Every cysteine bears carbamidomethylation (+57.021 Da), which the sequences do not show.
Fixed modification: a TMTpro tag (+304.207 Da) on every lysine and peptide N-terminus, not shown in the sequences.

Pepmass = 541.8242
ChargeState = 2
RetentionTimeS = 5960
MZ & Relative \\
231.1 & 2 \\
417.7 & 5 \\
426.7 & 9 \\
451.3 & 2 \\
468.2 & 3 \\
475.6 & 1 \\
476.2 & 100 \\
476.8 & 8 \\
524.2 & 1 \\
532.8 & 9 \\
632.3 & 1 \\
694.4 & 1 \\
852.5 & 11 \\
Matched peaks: y2 = 231.1 | prec-H2O++ = 532.8 | b3 = 694.4 | b5 = 852.5
Best match: EFLSAVL, fairly confident
PTMs: only the fixed ones; Theoretical neutral mass: 1081.6344 Da; Matched intensity: 15%; Bond coverage: 2 of 6; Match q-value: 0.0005; Measured neutral mass: 1081.634 Da; Order taken from the database: E1-L3, S4-A5, V6-L7

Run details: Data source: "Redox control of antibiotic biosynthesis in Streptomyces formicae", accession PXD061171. The origin of the sample is Streptomyces formicae. Sample details: material: whole-cell biomass; medium: SFM agar; time: 5 days growth. Cleaved with trypsin. Instrument used: Orbitrap Eclipse. Fragmentation used: CID. Fragment masses are of low resolution, good to about 0.5 m/z.